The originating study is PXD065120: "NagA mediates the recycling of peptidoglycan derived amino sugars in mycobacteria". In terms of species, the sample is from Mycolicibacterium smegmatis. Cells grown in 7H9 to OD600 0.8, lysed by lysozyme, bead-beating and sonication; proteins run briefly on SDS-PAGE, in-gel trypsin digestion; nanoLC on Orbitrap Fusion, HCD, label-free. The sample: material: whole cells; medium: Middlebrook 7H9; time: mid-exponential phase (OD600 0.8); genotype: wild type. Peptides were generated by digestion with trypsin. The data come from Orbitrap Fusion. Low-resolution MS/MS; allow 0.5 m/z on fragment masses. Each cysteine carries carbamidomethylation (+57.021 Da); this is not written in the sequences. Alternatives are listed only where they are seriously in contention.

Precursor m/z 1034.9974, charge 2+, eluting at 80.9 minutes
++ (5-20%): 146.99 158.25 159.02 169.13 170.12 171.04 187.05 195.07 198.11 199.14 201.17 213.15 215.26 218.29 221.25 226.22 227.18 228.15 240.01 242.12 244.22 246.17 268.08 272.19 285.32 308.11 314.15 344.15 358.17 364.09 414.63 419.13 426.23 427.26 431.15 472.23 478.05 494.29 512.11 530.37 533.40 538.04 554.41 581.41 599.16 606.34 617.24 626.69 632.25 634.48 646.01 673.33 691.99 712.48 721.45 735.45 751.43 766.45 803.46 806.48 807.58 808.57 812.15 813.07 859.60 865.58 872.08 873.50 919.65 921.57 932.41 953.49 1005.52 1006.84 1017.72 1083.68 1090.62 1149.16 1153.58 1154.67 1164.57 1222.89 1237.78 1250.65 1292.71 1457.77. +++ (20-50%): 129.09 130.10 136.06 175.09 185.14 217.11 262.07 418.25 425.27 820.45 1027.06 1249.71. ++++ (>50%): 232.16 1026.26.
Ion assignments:
136.06 imm(Y)
158.25 y1-NH3
159.02 imm(W)
175.09 y1
232.16 y2
285.32 b2
418.25 y4
419.13 y4 isotope
431.15 b3-NH3
533.40 y5
606.34 a4
617.24 b4-NH3
634.48 b4
673.33 b5-H2O
803.46 b6-NH3
820.45 b6
1005.52 y9
1026.26 precursor-H2O++
1249.71 y11
1250.65 y11 isotope
Possible peptides:
1. QRYWGEPFPIVYDADGR (prob. 99%)
Monoisotopic mass: 2067.9803 Da; Mass error: -0.0 ppm; Intensity explained: 34%; Cleavages seen: 8 of 16; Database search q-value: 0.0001; Protein: Leucine--tRNA ligase (leuS, A0R7H5); Organism: Mycolicibacterium smegmatis; Order not shown by the fragments: Q1-R2, Y3-W4, G5-E6, P7-F8, P9-Y12, A14-D15